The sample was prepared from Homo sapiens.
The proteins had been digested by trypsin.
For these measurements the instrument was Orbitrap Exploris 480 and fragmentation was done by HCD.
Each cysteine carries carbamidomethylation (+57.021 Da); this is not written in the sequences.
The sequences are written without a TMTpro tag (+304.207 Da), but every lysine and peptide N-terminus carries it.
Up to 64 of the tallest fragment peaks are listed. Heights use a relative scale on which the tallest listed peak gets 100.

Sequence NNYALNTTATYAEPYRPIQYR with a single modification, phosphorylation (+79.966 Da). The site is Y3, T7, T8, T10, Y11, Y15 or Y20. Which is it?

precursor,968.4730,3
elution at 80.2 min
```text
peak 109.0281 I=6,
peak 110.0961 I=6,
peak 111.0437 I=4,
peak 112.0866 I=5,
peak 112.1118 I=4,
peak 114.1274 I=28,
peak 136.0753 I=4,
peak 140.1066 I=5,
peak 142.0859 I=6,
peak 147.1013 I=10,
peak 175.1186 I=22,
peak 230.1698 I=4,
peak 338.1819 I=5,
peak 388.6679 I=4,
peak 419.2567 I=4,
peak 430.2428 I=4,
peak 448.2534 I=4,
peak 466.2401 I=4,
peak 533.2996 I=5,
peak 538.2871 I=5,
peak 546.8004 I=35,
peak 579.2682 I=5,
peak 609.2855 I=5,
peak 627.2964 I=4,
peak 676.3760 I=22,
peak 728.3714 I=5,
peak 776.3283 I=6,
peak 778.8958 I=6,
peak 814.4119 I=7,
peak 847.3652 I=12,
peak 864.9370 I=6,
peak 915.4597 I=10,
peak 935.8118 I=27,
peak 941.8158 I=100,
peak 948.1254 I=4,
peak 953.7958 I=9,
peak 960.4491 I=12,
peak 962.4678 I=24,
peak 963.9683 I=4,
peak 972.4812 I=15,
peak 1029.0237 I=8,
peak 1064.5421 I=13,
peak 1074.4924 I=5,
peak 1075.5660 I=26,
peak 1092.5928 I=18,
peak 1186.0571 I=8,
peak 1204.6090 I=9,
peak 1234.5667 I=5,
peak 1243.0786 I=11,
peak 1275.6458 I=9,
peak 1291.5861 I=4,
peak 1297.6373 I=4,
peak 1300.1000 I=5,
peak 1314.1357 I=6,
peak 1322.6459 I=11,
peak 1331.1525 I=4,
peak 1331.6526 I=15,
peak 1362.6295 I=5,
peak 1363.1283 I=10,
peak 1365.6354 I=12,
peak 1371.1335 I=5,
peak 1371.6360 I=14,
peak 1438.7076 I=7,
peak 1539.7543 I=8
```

Supporting ion data: b(4) at 847.3652, y(16)^2 at 972.4812 and y(18)^2 at 1064.5421. Fit: Y3, not T7. b(4) at 847.3652, y(16)^2 at 972.4812 and y(18)^2 at 1064.5421: consistent with Y3, not with T8. On the basis of b(4) at 847.3652, y(16)^2 at 972.4812 and y(18)^2 at 1064.5421, the site that fits is Y3, not T10. Localized to Y3: NNY[Phospho]ALNTTATYAEPYRPIQYR.

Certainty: 0.99
What each peak is: R-NH3 immonium 112.0866, Y immonium 136.0753, y(1) 175.1186, y(2) 338.1819, b(1) 419.2567, y(3) 466.2401, b(2) 533.2996, y(8)-NH3^2 538.2871, y(8)^2 546.8004, y(5) 676.3760, y(11)^2 728.3714, b(3) 776.3283, y(12)^2 778.8958, y(13)^2 814.4119, b(4) 847.3652, y(14)^2 864.9370, y(15)^2 915.4597, precursor-H3PO4^3 935.8118, b(5) 960.4491, precursor-H2O^3 962.4678, y(16)-NH3^2 963.9683, y(16)^2 972.4812, y(17)^2 1029.0237, y(18)^2 1064.5421, b(6) 1074.4924, y(8)-NH3 1075.5660, y(8) 1092.5928, y(19)^2 1186.0571, y(9)-NH3 1204.6090, y(20)-NH3^2 1234.5667, y(20)^2 1243.0786, y(10)-NH3 1275.6458, y(11)-NH3 1438.7076, y(12)-NH3 1539.7543